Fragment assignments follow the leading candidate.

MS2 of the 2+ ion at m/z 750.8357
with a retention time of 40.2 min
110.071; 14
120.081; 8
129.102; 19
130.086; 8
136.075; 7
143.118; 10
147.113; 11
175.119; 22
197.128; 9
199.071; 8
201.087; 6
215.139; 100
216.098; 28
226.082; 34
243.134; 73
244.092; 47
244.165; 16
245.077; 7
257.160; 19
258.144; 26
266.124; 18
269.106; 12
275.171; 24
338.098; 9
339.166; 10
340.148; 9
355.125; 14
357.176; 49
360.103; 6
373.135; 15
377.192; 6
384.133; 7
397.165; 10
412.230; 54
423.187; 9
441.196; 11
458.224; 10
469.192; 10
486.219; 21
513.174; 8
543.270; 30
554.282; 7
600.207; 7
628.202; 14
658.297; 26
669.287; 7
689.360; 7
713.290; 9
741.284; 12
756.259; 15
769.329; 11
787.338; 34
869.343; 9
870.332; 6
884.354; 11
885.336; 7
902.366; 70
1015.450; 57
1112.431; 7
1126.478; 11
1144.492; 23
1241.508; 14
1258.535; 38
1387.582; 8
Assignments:
y1+ 147.113
y2+ 275.171
y3+ 412.230
y4+ 543.270
y5+ 658.297
y6+ 787.338
y7+ 902.366
y8+ 1015.450
y9+ 1144.492
y10+ 1258.535
y11+ 1387.582
b2+ 243.134
b3+ 357.176
b4+ 486.219
y1-H2O+ 129.102
y1-NH3+ 130.086
y2-H2O+ 257.160
y2-NH3+ 258.144
y6-H2O+ 769.329
y7-H2O+ 884.354
y7-NH3+ 885.336
y9-H2O+ 1126.478
y10-NH3+ 1241.508
b3-H2O+ 339.166
b3-NH3+ 340.148
b4-NH3+ 469.192
a2+ 215.139
a4+ 458.224
int EN-CO 216.098
int EN-H2O 226.082
int EN 244.092
int DE 245.077
int HQ 266.124
int MH 269.106
int ENE-H2O 355.125
int DED 360.103
int ENE 373.135
int DMH 384.133
int MHQ 397.165
int EDMH 513.174
immonium H 110.071
Likeliest peptide: LENELDEDMHQK (99%)
Theoretical neutral mass: 1499.6562 Da; Mass error: +0.4 ppm; Protein match: Phenazine biosynthesis-like domain-containing protein (PBLD, P30039); Protein positions: 26-37; Species: Homo sapiens; Residues whose order the peaks leave open: none

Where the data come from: Sample organism: Homo sapiens. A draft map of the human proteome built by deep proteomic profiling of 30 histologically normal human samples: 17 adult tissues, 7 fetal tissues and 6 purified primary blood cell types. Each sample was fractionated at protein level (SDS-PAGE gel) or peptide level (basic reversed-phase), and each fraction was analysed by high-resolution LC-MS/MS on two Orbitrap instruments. Recorded for this sample: clinical group: histologically normal; time: adult; material: gallbladder; extract: basic reversed-phase peptide fractionation; method: basic reversed-phase fractionation, LTQ Orbitrap Elite; fraction: 11. The peptide ions were fragmented by HCD.